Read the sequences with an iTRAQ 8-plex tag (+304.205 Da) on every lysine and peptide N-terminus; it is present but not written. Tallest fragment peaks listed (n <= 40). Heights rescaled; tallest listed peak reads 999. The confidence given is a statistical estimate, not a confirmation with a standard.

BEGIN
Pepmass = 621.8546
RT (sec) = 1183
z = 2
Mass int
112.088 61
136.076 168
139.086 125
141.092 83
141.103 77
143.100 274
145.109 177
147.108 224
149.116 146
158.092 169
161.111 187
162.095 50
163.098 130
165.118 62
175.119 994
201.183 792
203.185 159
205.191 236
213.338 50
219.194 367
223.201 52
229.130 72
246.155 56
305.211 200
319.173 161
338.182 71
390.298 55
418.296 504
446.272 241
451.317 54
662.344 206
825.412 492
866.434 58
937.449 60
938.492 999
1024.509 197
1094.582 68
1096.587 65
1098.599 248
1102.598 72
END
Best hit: LYSESLAR
Chance of being right: 99%
Not ruled out: none
Modified residues: only the fixed ones
Molecular formula: C48[13C]7H91N14[15N]O17
Calculated monoisotopic mass: 1241.6923 Da
Matched intensity: 38%
Cleavages seen: 5 of 7
Peak assignments:
immonium R-NH3	112.088
immonium Y	136.076
y1-NH3	158.092
y1	175.119
y2-NH3	229.130
y2	246.155
cleaved tag	305.211
a1	390.298
b1	418.296
y4	446.272
y6	662.344
y7	825.412

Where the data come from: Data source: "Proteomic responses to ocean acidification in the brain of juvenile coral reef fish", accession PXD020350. Source species: Acanthochromis polyacanthus. Conditions of this sample: material: whole brain; time: juvenile, 5 weeks old; extract: protein, tryptic peptides, SCX fractionated; mixed channels: control and elevated CO2 (short-term, long-term, inter-generational) for sensitive and tolerant parental phenotypes. The digesting enzyme was trypsin. For these measurements the instrument was Q Exactive HF.